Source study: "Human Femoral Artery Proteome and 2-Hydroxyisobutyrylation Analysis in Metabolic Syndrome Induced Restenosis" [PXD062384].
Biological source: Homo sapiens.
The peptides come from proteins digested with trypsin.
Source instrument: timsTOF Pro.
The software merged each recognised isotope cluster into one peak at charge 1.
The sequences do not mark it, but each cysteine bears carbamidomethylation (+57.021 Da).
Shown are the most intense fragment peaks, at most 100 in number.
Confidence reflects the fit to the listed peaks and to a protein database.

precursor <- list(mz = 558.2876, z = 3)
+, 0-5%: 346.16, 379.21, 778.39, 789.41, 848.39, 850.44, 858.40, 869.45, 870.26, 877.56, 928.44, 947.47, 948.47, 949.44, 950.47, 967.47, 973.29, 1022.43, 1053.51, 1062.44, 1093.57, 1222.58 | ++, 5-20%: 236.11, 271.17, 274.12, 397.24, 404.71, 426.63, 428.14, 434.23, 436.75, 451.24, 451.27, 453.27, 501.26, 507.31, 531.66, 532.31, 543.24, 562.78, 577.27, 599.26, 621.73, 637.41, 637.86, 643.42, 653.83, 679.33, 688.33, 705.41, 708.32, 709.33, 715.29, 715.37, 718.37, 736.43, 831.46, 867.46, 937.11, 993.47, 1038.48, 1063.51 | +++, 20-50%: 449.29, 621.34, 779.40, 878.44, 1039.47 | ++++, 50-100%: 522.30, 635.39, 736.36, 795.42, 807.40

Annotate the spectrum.
271.17: y2-NH3+
274.12: internal-CI
449.29: b4+
451.27: y3+
522.30: y4+
621.34: b6+
635.39: y5+
736.36: b7+
778.39: y6-NH3+
795.42: y6+
807.40: b8+
850.44: a9+
878.44: b9+
1038.48: b10+

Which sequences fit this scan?
VHLVGDDAACIAYIR
Conf.: 99%
Not ruled out: none found

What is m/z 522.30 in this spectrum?
m/z 522.30 is y4+: the last 4 residues (AYIR), charge 1+.

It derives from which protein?
Calcium/calmodulin-dependent protein kinase type II subunit delta (CAMK2D, Q13557), residues 419 to 433.